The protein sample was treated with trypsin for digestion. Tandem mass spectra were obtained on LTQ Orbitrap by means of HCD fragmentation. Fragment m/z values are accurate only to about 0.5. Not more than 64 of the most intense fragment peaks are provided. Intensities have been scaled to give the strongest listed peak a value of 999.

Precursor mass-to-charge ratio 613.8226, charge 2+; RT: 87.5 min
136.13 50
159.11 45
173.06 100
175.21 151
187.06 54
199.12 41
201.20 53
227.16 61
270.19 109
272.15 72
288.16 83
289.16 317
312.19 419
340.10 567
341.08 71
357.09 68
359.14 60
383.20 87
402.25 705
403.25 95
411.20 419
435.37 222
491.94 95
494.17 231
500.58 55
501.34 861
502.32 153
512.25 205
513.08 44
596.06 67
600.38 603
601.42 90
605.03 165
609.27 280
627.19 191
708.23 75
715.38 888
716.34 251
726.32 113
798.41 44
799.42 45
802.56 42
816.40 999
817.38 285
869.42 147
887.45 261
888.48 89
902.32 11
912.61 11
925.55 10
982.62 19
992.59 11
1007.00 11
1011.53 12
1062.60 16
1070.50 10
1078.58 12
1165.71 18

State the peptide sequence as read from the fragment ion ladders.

Precursor: m/z 613.8226; charge: 2+; neutral mass: 1225.631 Da.

y ladder from the C-terminus, baseline water + proton = 19.018:
y1 175.21: +156.19 = R
y2 289.16: +113.95 = N
y3 402.25: +113.09 = L/I
y4 501.34: +99.09 = V
y5 600.38: +99.04 = V
y6 715.38: +115.00 = D
y7 816.40: +101.02 = T
y8 887.45: +71.05 = A
Last y ion to whole peptide (MH+): 339.19 = residues left unassigned

The b ions, taken from the N-terminus, build up from a proton (1.007):
b2 227.16: +226.15 = a gap that fits E + P, or L/I + L/I (order open)
b3 340.10: +112.94 = L/I
b4 411.20: +71.10 = A
b5 512.25: +101.05 = T
b6 627.19: +114.94 = D
b7 726.32: +99.13 = V

What the steps support is (226.15 Da)LATDVVLNR; they leave the rest open. L stands for leucine or isoleucine, which have the same mass.

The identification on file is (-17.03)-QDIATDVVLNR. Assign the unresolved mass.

(-17.03)-QD weighs 226.059, for the gap of 226.15.
Total: 1225.630 Da calculated, 1225.631 Da from the precursor.

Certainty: 99%
Fragment matches: {"y1": 175.21, "a2": 199.12, "b2": 227.16, "y2-NH3": 272.15, "y2": 289.16, "a3": 312.19, "b3": 340.10, "a4": 383.20, "y3": 402.25, "y3 13C": 403.25, "b4": 411.20, "y8-H2O²⁺": 435.37, "y9-H2O²⁺": 491.94, "b5-H2O": 494.17, "y4": 501.34, "y4 13C": 502.32, "b5": 512.25, "b5 13C": 513.08, "y5": 600.38, "y5 13C": 601.42, "p-H2O²⁺": 605.03, "b6-H2O": 609.27, "b6": 627.19, "b7-H2O": 708.23, "y6": 715.38, "y6 13C": 716.34, "b7": 726.32, "y7-H2O": 798.41, "y7-NH3": 799.42, "y7": 816.40, "y7 13C": 817.38, "y8-H2O": 869.42, "y8": 887.45, "y8 13C": 888.48}